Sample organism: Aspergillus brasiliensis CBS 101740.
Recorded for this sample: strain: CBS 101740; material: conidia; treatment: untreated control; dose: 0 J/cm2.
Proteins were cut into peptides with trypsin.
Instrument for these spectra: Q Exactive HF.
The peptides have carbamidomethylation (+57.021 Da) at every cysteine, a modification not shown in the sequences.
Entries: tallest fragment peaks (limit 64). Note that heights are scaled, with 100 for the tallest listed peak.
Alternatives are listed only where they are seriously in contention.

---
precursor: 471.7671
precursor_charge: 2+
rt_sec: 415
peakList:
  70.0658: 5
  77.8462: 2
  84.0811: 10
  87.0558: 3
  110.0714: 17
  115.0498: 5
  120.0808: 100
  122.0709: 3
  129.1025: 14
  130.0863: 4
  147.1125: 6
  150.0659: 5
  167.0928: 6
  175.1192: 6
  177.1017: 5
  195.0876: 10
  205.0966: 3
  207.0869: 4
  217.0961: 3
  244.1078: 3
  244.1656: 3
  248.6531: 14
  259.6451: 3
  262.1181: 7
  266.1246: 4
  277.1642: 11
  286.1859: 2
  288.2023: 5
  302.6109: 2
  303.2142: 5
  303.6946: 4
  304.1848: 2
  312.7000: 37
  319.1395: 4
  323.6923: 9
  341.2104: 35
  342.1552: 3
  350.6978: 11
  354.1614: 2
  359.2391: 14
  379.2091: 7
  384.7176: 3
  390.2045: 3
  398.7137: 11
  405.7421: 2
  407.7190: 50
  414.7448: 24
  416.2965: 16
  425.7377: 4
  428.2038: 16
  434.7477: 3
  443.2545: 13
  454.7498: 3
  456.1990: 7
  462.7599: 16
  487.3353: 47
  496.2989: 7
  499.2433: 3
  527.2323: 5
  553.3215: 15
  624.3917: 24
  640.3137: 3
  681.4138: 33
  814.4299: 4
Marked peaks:
147.1125,y1 +K
303.2142,y2 +R
416.2965,y3 +L
487.3353,y4 +A
624.3917,y5 +H
312.7000,y5 2+
681.4138,y6 +G
341.2104,y6 2+
414.7448,y7 2+ +F
443.2545,y8 2+ +G
115.0498,b2 +GG
262.1181,b3 +F
319.1395,b4 +G
456.1990,b5 +H
527.2323,b6 +A
640.3137,b7 +L
398.7137,b8 2+ +R
129.1025,y1-H2O
130.0863,y1-NH3
286.1859,y2-NH3
304.1848,y5-NH3 2+
244.1078,b3-H2O
390.2045,b8-NH3 2+
87.0558,a2
428.2038,a5
499.2433,a6
462.7599,p-H2O 2+
167.0928,int GH-CO
177.1017,int GF-CO
195.0876,int GH
205.0966,int GF
266.1246,int GHA
342.1552,int FGH
379.2091,int GHAL
84.0811,K-NH3 immonium
110.0714,H immonium
120.0808,F immonium
Proposed peptide: GGFGHALRK
Certainty: 0.99
Monoisotopic mass: 941.5195 Da
Precursor error: +0.1 ppm
Explained intensity: 72%
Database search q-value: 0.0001
Source protein: Sphingolipid long chain base-responsive protein PIL1 (ASPBRDRAFT_673367, A0A1L9UMG1)
Protein positions: 37-45
Order taken from the database: none